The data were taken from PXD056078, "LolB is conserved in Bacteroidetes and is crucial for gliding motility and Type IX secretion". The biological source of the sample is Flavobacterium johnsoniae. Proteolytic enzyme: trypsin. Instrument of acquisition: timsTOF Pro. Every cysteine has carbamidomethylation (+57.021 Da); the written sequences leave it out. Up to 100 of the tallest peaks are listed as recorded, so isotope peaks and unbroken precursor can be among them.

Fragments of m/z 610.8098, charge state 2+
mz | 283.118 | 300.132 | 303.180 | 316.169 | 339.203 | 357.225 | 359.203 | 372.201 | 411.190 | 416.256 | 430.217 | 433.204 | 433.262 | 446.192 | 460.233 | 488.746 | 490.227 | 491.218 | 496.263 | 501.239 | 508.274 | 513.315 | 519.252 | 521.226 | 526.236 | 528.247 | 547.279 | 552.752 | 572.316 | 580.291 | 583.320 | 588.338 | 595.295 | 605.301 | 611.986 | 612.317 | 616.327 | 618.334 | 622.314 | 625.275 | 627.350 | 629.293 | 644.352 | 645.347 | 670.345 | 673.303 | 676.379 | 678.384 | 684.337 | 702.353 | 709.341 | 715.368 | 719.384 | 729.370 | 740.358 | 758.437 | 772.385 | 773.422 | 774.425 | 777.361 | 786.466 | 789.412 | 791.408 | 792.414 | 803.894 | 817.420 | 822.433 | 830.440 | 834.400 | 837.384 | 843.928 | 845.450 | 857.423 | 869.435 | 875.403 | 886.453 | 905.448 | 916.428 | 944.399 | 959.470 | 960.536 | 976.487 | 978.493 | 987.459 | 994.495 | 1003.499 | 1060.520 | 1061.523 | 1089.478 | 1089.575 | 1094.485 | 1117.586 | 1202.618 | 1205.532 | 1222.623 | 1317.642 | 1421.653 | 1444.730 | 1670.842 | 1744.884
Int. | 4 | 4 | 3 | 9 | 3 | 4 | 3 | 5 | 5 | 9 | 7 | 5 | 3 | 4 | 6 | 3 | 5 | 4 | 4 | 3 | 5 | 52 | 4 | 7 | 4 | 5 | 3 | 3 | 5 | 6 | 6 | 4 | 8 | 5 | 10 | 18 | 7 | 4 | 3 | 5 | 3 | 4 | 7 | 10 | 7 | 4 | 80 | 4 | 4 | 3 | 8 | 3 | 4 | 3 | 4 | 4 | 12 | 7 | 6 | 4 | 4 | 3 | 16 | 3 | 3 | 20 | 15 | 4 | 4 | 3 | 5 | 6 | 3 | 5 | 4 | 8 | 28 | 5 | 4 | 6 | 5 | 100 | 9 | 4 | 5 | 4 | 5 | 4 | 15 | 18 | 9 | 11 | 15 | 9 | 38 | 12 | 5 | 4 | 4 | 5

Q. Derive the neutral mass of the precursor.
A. 1219.605 Da. Working: subtract the proton mass 1.00728 from the m/z, then multiply by 2.

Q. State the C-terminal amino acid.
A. Arginine, written R.

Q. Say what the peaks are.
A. 303.18 -> y(2), 416.26 -> y(3), 676.38 -> y(5), 791.41 -> y(6), 905.45 -> y(7), 976.49 -> y(8), 488.75 -> y(8)++, 1089.58 -> y(9), 316.17 -> b(3), 430.22 -> b(4), 959.47 -> y(8)-NH3, 625.28 -> b(6)-NH3, 792.41 -> y(6) iso1

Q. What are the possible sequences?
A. MIANDPYLQR [98%]

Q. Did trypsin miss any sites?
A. No site was missed.

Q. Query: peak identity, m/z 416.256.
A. m/z 416.256 is due to y(3), that is, the last 3 residues (LQR), charge 1+.

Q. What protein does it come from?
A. von Willebrand factor type A domain-containing protein (SAMN05444388_10793, A0A1M5QP23), residues 325 to 334 (shared; other genes: 1).

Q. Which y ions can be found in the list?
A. y2, y3, y5, y6, y7, y8 and y9.